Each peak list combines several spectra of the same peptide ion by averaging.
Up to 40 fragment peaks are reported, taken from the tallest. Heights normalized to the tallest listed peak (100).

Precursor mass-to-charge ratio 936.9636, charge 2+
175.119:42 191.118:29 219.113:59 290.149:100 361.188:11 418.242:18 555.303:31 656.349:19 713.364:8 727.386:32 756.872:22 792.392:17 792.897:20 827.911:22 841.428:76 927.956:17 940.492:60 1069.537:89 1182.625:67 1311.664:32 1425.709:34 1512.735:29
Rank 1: AFAASNELEVNATHKDR
How sure: 99%
PTMs: none | Formula: C79H125N25O28 | Theoretical neutral mass: 1871.9126 Da | Bond coverage: 15 of 16 | Protein match: Aconitate hydratase A (acnA, P25516)
Fragment matches: y1 = 175.119 | y3 = 418.242 | y4 = 555.303 | y5 = 656.349 | y6 = 727.386 | y7 = 841.428 | y8 = 940.492 | y9 = 1069.537 | y10 = 1182.625 | y11 = 1311.664 | y12 = 1425.709 | y12^2+ = 713.364 | y13 = 1512.735 | y13^2+ = 756.872 | y15^2+ = 827.911 | b2 = 219.113 | b3 = 290.149 | b4 = 361.188 | b15^2+ = 792.392 | a2 = 191.118 | prec-H2O^2+ = 927.956 | b15^2+ isotope = 792.897

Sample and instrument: The sample was obtained from Escherichia coli. The peptide ions were fragmented by HCD.